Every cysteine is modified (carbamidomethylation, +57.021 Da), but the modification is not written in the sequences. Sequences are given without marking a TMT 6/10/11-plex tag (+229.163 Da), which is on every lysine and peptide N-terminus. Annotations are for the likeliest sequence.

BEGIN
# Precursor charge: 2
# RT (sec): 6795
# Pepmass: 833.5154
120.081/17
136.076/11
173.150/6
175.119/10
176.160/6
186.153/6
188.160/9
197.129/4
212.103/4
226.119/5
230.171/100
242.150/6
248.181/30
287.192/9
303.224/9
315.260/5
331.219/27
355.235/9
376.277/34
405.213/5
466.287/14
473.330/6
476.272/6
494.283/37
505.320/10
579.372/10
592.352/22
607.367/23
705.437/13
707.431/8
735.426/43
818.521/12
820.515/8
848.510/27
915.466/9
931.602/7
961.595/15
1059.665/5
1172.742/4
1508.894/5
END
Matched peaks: 376.277 y1 +K; 505.320 y2 +E; 592.352 y3 +S; 705.437 y4 +I; 818.521 y5 +L; 931.602 y6 +L; 1059.665 y7 +Q; 1172.742 y8 +I; 331.219 b1 +T; 494.283 b2 +Y; 607.367 b3 +I; 735.426 b4 +Q; 848.510 b5 +L; 961.595 b6 +L; 476.272 b2-H2O; 303.224 a1; 466.287 a2; 579.372 a3; 707.431 a4; 820.515 a5; 242.150 int(IQ); 355.235 int(IQL); 405.213 int(YIQ); 136.076 imm Y; 230.171 tag ion
Putative peptide: TYIQLLISEK
Assignment confidence: 0.99
Competing matches: none found
Elemental formula: C72[13C]8H134N14[15N]2O21 | Calculated monoisotopic mass: 1665.0119 Da | Matched intensity: 78% | Bonds covered: 9 of 9 | Taxon: Mus musculus | Residues whose order the peaks leave open: none

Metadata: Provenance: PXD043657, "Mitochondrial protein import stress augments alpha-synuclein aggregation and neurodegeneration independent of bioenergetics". Source species: Mus musculus. The sample: material: spinal cord, Triton X-100 insoluble fraction; extract: 0.5% Triton X-100 insoluble fraction. Proteins were subjected to digestion with trypsin. Instrument = Orbitrap Fusion Lumos.